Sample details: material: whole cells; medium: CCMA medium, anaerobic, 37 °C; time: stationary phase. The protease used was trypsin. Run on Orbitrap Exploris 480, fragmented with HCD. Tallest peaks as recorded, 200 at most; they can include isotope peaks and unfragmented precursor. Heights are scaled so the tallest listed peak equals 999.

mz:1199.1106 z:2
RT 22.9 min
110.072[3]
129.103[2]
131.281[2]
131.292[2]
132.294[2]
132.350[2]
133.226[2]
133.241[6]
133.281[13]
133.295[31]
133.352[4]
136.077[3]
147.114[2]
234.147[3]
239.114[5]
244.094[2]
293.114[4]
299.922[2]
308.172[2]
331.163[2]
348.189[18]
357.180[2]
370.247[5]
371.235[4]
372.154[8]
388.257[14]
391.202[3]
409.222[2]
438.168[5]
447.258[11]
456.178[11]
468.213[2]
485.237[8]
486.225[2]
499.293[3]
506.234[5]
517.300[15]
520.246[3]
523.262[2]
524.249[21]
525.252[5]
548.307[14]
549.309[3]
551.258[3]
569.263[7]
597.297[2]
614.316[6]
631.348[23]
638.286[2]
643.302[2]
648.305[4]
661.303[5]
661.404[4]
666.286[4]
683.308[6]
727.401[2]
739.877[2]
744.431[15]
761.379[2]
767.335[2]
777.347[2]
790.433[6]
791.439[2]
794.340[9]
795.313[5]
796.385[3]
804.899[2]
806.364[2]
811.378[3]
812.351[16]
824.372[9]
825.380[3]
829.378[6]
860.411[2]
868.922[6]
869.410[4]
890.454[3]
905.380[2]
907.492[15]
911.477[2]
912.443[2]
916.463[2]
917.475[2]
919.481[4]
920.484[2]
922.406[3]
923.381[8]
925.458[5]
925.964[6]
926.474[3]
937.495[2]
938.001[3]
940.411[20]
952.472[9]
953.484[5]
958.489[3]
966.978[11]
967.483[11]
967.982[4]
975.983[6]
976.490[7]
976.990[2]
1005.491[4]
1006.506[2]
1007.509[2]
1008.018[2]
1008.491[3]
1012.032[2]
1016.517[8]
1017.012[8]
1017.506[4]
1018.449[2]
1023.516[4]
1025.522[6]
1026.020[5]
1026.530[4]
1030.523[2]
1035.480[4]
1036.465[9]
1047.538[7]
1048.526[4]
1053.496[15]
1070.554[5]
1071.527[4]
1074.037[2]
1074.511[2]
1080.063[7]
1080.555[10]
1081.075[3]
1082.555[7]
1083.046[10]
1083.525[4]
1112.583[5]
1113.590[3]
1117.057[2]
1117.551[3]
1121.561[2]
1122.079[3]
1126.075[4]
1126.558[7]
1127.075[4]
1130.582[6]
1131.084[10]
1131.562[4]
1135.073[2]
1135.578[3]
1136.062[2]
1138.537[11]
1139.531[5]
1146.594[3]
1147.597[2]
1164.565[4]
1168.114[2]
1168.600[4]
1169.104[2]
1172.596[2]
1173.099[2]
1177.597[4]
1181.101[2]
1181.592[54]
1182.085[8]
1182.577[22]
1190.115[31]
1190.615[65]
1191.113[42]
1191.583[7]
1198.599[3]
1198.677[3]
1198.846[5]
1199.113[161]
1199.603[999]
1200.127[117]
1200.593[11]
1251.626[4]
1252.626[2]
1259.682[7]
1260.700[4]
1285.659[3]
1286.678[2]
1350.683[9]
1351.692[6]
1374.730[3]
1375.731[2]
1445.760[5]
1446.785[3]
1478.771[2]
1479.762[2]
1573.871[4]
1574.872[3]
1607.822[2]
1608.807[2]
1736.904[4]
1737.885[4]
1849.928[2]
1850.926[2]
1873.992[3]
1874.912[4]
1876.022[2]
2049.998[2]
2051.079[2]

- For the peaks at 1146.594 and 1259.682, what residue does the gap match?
  Difference 113.088, in line with leucine or isoleucine (L/I) (residue mass 113.084).

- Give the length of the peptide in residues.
  It has 21 residues.

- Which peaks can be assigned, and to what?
  147.114 y1; 234.147 y2; 348.189 y3; 447.258 y4; 548.307 y5; 661.404 y6; 790.433 y7; 919.481 y8; 1047.538 y9; 1146.594 y10; 1259.682 y11; 1374.730 y12; 1445.760 y13; 1573.871 y14; 1736.904 y15; 1873.992 y16; 937.495 y16(2+); 1080.063 y19(2+); 1130.582 y20(2+); 239.114 b2; 409.222 b4; 524.249 b5; 661.303 b6; 824.372 b7; 952.472 b8; 1023.516 b9; 1138.537 b10; 1251.626 b11; 1350.683 b12; 1478.771 b13; 739.877 b13(2+); 1607.822 b14; 868.922 b15(2+); 1849.928 b16; 925.458 b16(2+); 975.983 b17(2+); 2049.998 b18; 1025.522 b18(2+); 1082.555 b19(2+); 1126.075 b20(2+); 129.103 y1-H2O; 331.163 y3-NH3; 1030.523 y9-NH3; 1071.527 y19-NH3(2+); 1121.561 y20-H2O(2+); 1122.079 y20-NH3(2+); 391.202 b4-H2O; 506.234 b5-H2O; 643.302 b6-H2O; 806.364 b7-H2O; 1005.491 b9-H2O; 860.411 b15-NH3(2+); 916.463 b16-H2O(2+); 966.978 b17-H2O(2+); 1016.517 b18-H2O(2+); 1074.037 b19-NH3(2+); 1117.057 b20-H2O(2+); 1117.551 b20-NH3(2+); 1190.115 parent-H2O(2+); 1190.615 parent-NH3(2+); 1199.113 parent(2+); 357.180 int(VQE); 486.225 int(VQEE); 110.072 imm(H); 136.077 imm(Y); 525.252 b5 M+1; 549.309 y5 M+1; 791.439 y7 M+1; 825.380 b7 M+1; 920.484 y8 M+1; 925.964 b16(2+) M+1; 926.474 b16(2+) M+2; 938.001 y16(2+) M+1; 967.483 b17-H2O(2+) M+1; 967.982 b17-H2O(2+) M+2; 976.490 b17(2+) M+1; 976.990 b17(2+) M+2; 1017.012 b18-H2O(2+) M+1; 1017.506 b18-H2O(2+) M+2; 1026.020 b18(2+) M+1; 1026.530 b18(2+) M+2; 1131.084 y20(2+) M+1; 1147.597 y10 M+1; 1191.113 parent-NH3(2+) M+1; 1252.626 b11 M+1; 1351.692 b12 M+1; 1375.731 y12 M+1; 1479.762 b13 M+1; 1574.872 y14 M+1; 1850.926 b16 M+1

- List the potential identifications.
  1. HTLGDHYKADLVQEELTVNSK - 0.99

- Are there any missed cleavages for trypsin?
  1, C-terminal to K8.

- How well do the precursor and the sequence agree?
  From the calculated m/z, 1199.1059, an error of +3.9 ppm follows.

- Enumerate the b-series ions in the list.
  b2, b4, b5, b6, b7, b8, b9, b10, b11, b12, b13, b14, b15, b16, b17, b18, b19 and b20.